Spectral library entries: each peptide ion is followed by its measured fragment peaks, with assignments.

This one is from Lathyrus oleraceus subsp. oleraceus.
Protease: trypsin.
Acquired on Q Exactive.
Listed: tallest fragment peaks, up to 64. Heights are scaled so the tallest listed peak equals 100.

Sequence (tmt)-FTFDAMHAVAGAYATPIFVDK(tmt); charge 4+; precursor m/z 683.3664
<peaks>
1682.818;1 b14
1611.780;5 b13
1583.785;5 a13
1448.718;24 b12
1420.725;5 a12
1377.681;42 b11
1359.676;1 b11-H2O
1320.660;21 b10
1249.628;36 b9
1231.610;3 b9-H2O
1221.626;10 a9
1150.554;100 b8
1132.546;2 b8-H2O
1122.560;7 a8
1079.517;86 b7
1061.507;2 b7-H2O
1051.522;16 a7
1035.529;1
947.577;5 y6
942.459;63 b6
914.466;6 a6
850.524;4 y5
811.418;31 b5
740.381;22 b4
737.439;32 y4
675.365;3
624.815;2
590.371;24 y3
575.280;1
539.762;2
491.303;31 y2
490.300;1
478.287;2 b2
377.239;2 b1
376.275;35 y1
375.273;1
358.212;4 internal PIF
340.144;2 internal AMH
318.144;2
308.172;1 internal HAV
273.176;2
262.139;1
259.268;8
257.261;11
255.253;18
253.248;26
247.144;1 internal FV
235.109;1 internal AY
233.165;1
230.170;18 whole tag
219.149;5 internal FV-CO
211.144;11 internal PI
209.103;4 internal HA
207.113;2 internal AY-CO
183.149;24 internal PI-CO
181.106;2 internal HA-CO
173.150;1
173.093;1 internal AT
171.113;1 internal AV
155.082;2 internal AT-H2O
136.076;17 Imm-Y
120.081;16 Imm-F
112.076;1
110.068;38
</peaks>
Reliability: 99%

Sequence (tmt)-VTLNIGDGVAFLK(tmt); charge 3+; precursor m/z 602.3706
<peaks>
1674.932;1
1345.787;5
1070.647;2
1052.630;4
999.568;34 b8
982.540;1 b8-NH3
942.547;18 b7
844.544;1
827.517;7 b6
810.496;1 b6-NH3
806.535;2 y5
770.497;18 b5
749.404;1
742.507;3 a5
725.475;6
707.466;35 y4
657.414;100 b4
656.411;3
636.428;23 y3
629.419;6 a4
612.392;1
560.397;2
557.351;3
543.371;25 b3
525.359;5 b3-H2O
515.376;3 a3
499.344;2
491.775;2
489.360;45 y2
463.262;2
430.287;23 b2
412.276;4 b2-H2O
386.258;2
376.276;49 y1
359.249;1 y1-NH3
343.161;2 internal IGDG
331.256;1
329.239;14 b1
301.244;7 a1
286.140;3 internal IGD
283.140;5
259.266;15
257.262;27
255.253;35
253.248;42
248.181;2
233.165;2
230.170;34 whole tag
230.077;3 internal GDG
228.135;3 internal LN
226.119;4
219.113;3 internal AF
200.139;1 internal LN-CO
191.118;7 internal AF-CO
188.160;2
186.153;1
183.113;3
173.150;2
173.056;4 internal GD
171.113;2 internal IG
157.097;2 internal GV
136.076;2
120.081;17 Imm-F
110.072;3
</peaks>
Reliability: 99%